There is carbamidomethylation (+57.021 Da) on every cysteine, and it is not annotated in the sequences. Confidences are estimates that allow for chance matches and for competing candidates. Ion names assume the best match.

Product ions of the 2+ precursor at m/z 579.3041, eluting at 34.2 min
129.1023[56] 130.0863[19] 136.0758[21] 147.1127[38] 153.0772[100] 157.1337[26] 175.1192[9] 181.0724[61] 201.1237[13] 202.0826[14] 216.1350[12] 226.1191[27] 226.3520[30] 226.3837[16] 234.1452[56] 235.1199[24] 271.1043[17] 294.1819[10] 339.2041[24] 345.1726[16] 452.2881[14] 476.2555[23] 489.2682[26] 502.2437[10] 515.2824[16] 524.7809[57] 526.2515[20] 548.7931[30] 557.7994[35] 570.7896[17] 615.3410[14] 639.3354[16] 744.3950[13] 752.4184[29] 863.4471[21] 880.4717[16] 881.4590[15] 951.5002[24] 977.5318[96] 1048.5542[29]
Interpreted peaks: 147.1127 y1, 234.1452 y2, 526.2515 y4, 639.3354 y5, 752.4184 y6, 880.4717 y7, 977.5318 y8, 489.2682 y8++, 181.0724 b1, 129.1023 y1-H2O, 130.0863 y1-NH3, 216.1350 y2-H2O, 863.4471 y7-NH3, 502.2437 b4-NH3, 153.0772 a1, 570.7896 precursor-NH3++, 226.1191 internal-PQ, 339.2041 internal-PQL, 452.2881 internal-PQLL, 744.3950 internal-PQLLYE, 136.0758 imm Y
Likeliest peptide: [Carbamyl]-HPQLLYESK (good)
Modified residues: carbamylation on the N-terminus; Calculated mass: 1156.5877 Da; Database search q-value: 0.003; Observed mass: 1156.594 Da; Order not shown by the fragments: Y6-E7

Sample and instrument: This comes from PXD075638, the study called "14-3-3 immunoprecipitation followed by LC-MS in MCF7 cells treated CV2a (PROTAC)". The material is from Homo sapiens. Recorded for this sample: strain: MCF7; material: cells; extract: pan-14-3-3 immunoprecipitation. The peptides result from digestion with trypsin. The fragmentation method was HCD, and the measurements were made on Orbitrap Exploris 480.